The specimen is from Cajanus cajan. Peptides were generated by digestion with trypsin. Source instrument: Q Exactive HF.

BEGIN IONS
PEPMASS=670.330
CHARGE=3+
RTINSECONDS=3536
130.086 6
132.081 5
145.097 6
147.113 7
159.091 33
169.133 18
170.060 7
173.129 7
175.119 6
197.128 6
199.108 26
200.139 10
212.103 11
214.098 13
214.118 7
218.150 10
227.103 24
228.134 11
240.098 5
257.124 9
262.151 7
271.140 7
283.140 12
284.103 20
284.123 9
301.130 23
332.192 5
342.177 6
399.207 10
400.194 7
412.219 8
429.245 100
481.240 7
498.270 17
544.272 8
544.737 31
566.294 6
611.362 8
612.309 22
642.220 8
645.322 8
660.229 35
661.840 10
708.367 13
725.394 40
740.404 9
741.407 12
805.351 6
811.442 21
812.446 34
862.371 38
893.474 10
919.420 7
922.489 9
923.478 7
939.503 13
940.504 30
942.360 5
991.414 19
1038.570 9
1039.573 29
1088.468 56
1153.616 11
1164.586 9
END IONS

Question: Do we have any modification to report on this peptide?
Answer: Yes, the following: carbamidomethylation on C13.

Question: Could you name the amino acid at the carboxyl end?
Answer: K, lysine.

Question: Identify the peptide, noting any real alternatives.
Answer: AAQQVNIPVPEGC(+57.02)TDPNAK [very strong]

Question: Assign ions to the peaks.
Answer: 147.113 [y1 +K], 218.150 [y2 +A], 332.192 [y3 +N], 429.245 [y4 +P], 544.272 [y5 +D], 645.322 [y6 +T], 805.351 [y7 +C(+57.02)], 862.371 [y8 +G], 991.414 [y9 +E], 1088.468 [y10 +P], 544.737 [y10++], 271.140 [b3 +AAQ], 498.270 [b5 +QV], 612.309 [b6 +N], 725.394 [b7 +I], 130.086 [y1-NH3], 200.139 [y2-H2O], 412.219 [y4-NH3], 481.240 [b5-NH3], 708.367 [b7-NH3], 169.133 [int(PV-CO)], 197.128 [int(PV)], 199.108 [int(PE-CO)], 212.103 [int(PN)], 214.118 [int(VN)], 227.103 [int(PE)], 228.134 [int(QV)], 257.124 [int(QQ)], 283.140 [int(PNA)], 284.123 [int(PEG)], 342.177 [int(QVN)], 660.229 [int(PEGC(+57.02)TD)]

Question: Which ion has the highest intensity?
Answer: The peak at m/z 429.245 is assigned to y4, which represents the last 4 residues (PNAK), charge 1+.

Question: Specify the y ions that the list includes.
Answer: y1, y2, y3, y4, y5, y6, y7, y8, y9 and y10.

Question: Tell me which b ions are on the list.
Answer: b3, b5, b6 and b7.

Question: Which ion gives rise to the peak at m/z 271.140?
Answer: It is b3 at m/z 271.140: the first 3 residues (AAQ), charge 1+.